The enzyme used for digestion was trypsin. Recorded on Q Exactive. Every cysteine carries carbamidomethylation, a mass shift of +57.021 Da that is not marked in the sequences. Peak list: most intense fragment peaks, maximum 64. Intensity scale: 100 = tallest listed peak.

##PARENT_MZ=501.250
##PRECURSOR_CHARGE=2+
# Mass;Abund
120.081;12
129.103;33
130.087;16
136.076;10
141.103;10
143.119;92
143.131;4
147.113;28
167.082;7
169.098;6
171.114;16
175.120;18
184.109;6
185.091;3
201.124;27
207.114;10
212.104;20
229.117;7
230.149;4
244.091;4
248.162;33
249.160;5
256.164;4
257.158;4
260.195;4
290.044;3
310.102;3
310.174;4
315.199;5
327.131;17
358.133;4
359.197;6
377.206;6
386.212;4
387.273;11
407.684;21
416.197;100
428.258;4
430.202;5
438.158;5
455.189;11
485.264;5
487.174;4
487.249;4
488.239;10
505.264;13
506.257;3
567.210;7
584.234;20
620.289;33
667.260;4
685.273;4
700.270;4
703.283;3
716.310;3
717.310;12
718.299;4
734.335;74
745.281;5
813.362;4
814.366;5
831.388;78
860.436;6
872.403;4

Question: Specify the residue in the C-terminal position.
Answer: K, that is, lysine.

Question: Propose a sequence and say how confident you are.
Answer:
#1 GLPNDQETK | 99%

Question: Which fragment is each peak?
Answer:
129.10 → y1-H2O
130.09 → y1-NH3
143.12 → a2
147.11 → y1
171.11 → b2
184.11 → internal PN-CO
212.10 → internal PN
230.15 → y2-H2O
248.16 → y2
327.13 → internal PND
359.20 → y3-H2O
377.21 → y3
407.68 → y7-NH3^2+
416.20 → y7^2+
455.19 → internal PNDQ
487.25 → y4-H2O
488.24 → y4-NH3
505.26 → y4
584.23 → internal PNDQE
620.29 → y5
717.31 → y6-NH3
734.34 → y6
814.37 → y7-NH3
831.39 → y7